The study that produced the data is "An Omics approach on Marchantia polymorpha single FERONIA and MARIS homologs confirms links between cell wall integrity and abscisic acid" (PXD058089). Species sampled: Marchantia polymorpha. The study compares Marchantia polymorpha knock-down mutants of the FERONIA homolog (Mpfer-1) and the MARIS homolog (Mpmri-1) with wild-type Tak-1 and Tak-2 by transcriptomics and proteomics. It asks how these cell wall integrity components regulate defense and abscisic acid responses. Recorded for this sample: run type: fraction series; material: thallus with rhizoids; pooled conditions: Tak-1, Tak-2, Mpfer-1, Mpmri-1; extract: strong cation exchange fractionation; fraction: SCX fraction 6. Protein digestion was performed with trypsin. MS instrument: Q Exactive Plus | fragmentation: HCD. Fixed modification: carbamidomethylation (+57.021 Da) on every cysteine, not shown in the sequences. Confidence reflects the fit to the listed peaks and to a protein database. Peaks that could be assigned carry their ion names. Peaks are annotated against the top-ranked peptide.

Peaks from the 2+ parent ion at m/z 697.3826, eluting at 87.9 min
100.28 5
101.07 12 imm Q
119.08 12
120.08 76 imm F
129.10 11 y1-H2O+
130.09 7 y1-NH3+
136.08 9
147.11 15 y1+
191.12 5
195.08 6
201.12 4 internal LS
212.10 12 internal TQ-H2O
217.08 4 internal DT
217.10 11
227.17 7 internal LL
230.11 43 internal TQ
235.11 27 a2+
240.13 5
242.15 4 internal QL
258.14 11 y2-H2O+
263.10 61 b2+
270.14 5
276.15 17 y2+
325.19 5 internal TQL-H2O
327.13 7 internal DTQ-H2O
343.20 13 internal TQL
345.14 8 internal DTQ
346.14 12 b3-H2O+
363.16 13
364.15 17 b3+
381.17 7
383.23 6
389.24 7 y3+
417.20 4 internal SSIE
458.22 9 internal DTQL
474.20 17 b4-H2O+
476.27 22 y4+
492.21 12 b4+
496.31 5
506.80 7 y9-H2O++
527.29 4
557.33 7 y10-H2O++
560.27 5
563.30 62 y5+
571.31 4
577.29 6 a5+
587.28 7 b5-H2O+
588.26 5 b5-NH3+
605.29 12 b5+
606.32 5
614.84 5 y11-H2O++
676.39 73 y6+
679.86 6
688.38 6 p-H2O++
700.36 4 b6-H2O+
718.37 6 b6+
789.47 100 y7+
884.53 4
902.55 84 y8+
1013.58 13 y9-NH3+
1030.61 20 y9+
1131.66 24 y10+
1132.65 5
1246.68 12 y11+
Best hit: FDTQLLLSSIEK
Estimated confidence: 0.99
Error: +0.4 ppm
Matched intensity: 88%
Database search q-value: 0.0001
Source protein: 4-coumarate--CoA ligase (AXG93_1513s1030, A0A176W9L3)
Residues: 275-286
Organism: Marchantia polymorpha
Neutral mass: 1392.751 Da
Residues the ladder does not order: none